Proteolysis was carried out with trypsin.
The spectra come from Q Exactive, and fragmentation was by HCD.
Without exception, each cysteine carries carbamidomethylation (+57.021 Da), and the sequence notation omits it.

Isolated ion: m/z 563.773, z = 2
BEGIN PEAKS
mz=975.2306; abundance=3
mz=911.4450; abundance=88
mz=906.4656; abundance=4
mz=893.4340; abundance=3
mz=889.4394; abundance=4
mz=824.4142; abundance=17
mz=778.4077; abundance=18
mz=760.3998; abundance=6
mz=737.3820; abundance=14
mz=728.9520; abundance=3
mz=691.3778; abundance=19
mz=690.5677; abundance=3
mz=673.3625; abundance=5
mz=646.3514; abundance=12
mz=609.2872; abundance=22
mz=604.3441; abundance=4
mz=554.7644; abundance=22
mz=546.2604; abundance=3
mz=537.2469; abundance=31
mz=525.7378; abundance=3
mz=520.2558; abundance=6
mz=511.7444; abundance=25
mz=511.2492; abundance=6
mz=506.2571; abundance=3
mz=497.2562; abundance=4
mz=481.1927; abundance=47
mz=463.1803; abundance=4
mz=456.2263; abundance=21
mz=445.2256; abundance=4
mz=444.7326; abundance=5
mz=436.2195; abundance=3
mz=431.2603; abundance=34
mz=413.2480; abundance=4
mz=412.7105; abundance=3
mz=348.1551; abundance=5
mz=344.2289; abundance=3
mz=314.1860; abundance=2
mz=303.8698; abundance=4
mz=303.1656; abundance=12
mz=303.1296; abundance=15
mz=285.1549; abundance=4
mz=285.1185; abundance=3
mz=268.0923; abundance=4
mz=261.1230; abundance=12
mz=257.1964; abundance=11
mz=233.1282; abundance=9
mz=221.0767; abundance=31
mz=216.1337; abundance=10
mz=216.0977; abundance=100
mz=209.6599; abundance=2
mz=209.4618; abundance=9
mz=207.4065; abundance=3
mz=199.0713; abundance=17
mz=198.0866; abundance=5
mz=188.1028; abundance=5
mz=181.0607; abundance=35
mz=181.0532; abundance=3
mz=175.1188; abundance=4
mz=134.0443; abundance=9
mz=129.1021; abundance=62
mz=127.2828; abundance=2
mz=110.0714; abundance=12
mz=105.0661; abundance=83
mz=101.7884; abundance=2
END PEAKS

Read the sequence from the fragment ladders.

Given a precursor m/z of 563.773 and a charge of 2+, the neutral mass equals 1125.531 Da.

For the y series, read from the C-terminus and start from water plus a proton (19.018):
y1 134.0443: +115.0265 = D
y2 221.0767: +87.0324 = S
y4 481.1927: +260.1160 = a gap (could be L/I + M(+15.99), or P + Y, in either order)
y5 609.2872: +128.0945 = K
y6 737.3820: +128.0948 = K
y7 824.4142: +87.0322 = S
y8 911.4450: +87.0308 = S
MH+ - last y ion: 215.09 = a gap (could be N + T, or Q + S, in either order)

b-ion series, N-terminus onward, starting at 1.007 (a proton):
b2 216.0977: +215.0904 = a gap (could be N + T, or Q + S, in either order)
b3 303.1296: +87.0319 = S
b ion 646.3514: +343.2218 = unidentified residues
b ion 906.4656: +260.1142 = a gap (could be L/I + M(+15.99), or P + Y, in either order)
End of the b ladder to MH+ - H2O: 202.06 = a gap (could be A + M, or D + S, in either order)

Together the steps give [215.0904 Da]SSKK[260.1142 Da]SD, with each open stretch written as its mass.

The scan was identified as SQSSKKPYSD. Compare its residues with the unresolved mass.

215.0904 Da is SQ, whose residues add up to 215.091.
260.1142 Da is PY, whose residues add up to 260.116.
Calculated mass 1125.530 Da; observed 1125.531 Da.

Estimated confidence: near certain
Fragment annotation:
| m/z | ion |
|---|---|
| 134.0443 | y1 +D |
| 221.0767 | y2 +S |
| 481.1927 | y4 +PY |
| 609.2872 | y5 +K |
| 737.3820 | y6 +K |
| 824.4142 | y7 +S |
| 412.7105 | y7++ |
| 911.4450 | y8 +S |
| 456.2263 | y8++ |
| 520.2558 | y9++ +Q |
| 216.0977 | b2 +SQ |
| 303.1296 | b3 +S |
| 646.3514 | b6 +SKK |
| 906.4656 | b8 +PY |
| 497.2562 | b9++ +S |
| 463.1803 | y4-H2O |
| 893.4340 | y8-H2O |
| 511.2492 | y9-H2O++ |
| 511.7444 | y9-NH3++ |
| 198.0866 | b2-H2O |
| 199.0713 | b2-NH3 |
| 285.1185 | b3-H2O |
| 889.4394 | b8-NH3 |
| 444.7326 | b8-H2O++ |
| 445.2256 | b8-NH3++ |
| 188.1028 | a2 |
| 554.7644 | prec-H2O++ |
| 216.1337 | internal-SK |
| 233.1282 | internal-PY-CO |
| 257.1964 | internal-KK |
| 261.1230 | internal-PY |
| 285.1549 | internal-SSK-H2O |
| 303.1656 | internal-SSK |
| 344.2289 | internal-SKK |
| 348.1551 | internal-PYS |
| 431.2603 | internal-SSKK |